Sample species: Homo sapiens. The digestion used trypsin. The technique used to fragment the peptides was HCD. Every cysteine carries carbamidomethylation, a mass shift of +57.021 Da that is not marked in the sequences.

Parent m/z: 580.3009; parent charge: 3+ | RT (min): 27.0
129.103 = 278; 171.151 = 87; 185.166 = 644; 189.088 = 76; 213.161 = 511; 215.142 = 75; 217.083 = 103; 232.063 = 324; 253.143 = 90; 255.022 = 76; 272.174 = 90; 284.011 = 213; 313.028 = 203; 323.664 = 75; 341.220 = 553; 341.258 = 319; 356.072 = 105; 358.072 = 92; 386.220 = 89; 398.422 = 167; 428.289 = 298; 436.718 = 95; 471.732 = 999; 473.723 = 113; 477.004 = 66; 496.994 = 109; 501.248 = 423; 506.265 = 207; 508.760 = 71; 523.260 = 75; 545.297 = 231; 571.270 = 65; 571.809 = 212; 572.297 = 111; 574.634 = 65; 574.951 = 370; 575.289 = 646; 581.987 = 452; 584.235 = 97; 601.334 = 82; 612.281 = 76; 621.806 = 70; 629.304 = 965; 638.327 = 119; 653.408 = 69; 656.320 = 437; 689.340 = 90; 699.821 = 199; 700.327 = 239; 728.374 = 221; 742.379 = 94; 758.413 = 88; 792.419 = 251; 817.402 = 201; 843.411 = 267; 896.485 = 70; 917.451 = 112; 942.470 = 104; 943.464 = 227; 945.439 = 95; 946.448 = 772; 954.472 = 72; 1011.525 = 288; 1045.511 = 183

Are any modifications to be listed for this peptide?
None.

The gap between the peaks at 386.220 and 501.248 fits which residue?
Observed 115.028, residue mass 115.027, matched to aspartate (D).

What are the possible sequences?
KVLSPQDQDVQDNPR (0.99)

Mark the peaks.
272.174 is y2 +PR; 386.220 is y3 +N; 501.248 is y4 +D; 629.304 is y5 +Q; 728.374 is y6 +V; 843.411 is y7 +D; 699.821 is y12++; 341.258 is b3 +KVL; 428.289 is b4 +S; 653.408 is b6 +PQ; 896.485 is b8 +DQ; 1011.525 is b9 +D; 506.265 is b9++; 612.281 is y5-NH3; 574.634 is p-NH3+++; 584.235 is int(PQDQD); 700.327 is y12++ 13C

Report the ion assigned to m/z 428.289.
The peak at m/z 428.289 belongs to b4, i.e. the first 4 residues (KVLS), charge 1+.

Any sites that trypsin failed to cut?
Yes, 1; the enzyme did not cut after K1.

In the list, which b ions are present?
b3, b4, b6, b8 and b9.

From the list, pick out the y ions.
y2, y3, y4, y5, y6, y7 and y12.